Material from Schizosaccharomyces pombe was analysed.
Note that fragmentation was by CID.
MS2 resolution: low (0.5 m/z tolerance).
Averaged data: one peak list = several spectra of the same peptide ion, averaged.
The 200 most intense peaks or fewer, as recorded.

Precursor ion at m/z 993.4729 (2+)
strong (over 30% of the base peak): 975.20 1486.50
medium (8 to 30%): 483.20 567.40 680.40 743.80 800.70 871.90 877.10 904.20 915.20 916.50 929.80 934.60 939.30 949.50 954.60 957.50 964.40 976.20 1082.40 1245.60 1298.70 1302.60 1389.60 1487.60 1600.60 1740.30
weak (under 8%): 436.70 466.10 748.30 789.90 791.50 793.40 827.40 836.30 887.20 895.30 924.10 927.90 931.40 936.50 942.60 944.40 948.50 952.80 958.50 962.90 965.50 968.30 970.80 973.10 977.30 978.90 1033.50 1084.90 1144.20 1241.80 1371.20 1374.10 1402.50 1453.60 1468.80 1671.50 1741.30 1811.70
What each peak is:
y4	466.10
y5	567.40
y6	680.40
y7	793.40
y9	1082.40
y10	1245.60
y11	1302.60
y12	1389.60
y13	1486.50
y13^2	743.80
y14	1600.60
y14^2	800.70
y15	1671.50
y15^2	836.30
y16^2	871.90
y17^2	915.20
b10	904.20
b11	1033.50
b6-NH3	483.20
b10-NH3	887.20
b14-NH3	1402.50
y13 isotope	1487.60
ID: GVSAANPSGYEC[Carbamidomethyl]LLTGYAR 0.99
Monoisotopic mass: 1984.9313 Da; Cleavages seen: 14 of 18; Protein: Putative pyridoxal kinase C6F6.11c (SPAC6F6.11c, O14242)